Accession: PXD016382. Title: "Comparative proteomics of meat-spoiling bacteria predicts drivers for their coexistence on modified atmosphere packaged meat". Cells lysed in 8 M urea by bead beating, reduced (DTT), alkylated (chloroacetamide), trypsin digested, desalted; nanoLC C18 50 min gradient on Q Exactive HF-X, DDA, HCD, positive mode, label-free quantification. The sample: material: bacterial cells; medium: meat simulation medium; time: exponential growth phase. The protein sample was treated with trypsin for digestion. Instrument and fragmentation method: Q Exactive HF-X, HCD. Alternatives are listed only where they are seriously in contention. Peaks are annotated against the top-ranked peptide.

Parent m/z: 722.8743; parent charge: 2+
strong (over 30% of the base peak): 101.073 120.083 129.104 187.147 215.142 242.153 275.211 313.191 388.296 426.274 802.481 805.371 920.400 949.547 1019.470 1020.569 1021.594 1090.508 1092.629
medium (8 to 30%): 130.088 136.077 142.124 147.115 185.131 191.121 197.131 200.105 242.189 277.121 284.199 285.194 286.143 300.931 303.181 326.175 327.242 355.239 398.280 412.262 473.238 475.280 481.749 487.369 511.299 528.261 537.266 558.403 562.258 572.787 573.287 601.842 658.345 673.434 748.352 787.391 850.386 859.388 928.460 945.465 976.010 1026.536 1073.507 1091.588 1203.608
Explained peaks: 303.181 [y3 +GAR]; 748.352 [y7]; 805.371 [y8 +G]; 920.400 [y9 +D]; 1019.470 [y10 +V]; 1090.508 [y11 +A]; 242.153 [b3 +AGI]; 355.239 [b4 +L]; 426.274 [b5 +A]; 101.073 [a2]; 327.242 [a4]; 398.280 [a5]; 284.199 [internal GIL]; 286.143 [internal AVD]
Proposed peptide: AGILAVDGGQMEGAR
Estimated confidence: very high, 99%
Theoretical neutral mass: 1443.7140 Da; Mass error: +13.9 ppm; Matched intensity: 33%; Source protein: Amino acid ABC transporter permease (KIJ07_01270, A0ABS7V121); Position in protein: 104-118; Organism: Leuconostoc gelidum; Measured neutral mass: 1443.734 Da
Likely interfering peptide: LTEDKAESAQAAFEDAVIKK [z=3] - 147.115 [y1]; 215.142 [b2]; 275.211 [y2]; 388.296 [y3]; 487.369 [y4]; 558.403 [y5]; 658.345 [b6]; 673.434 [y6]; 787.391 [b7]; 802.481 [y7]; 945.465 [b9]; 949.547 [y8]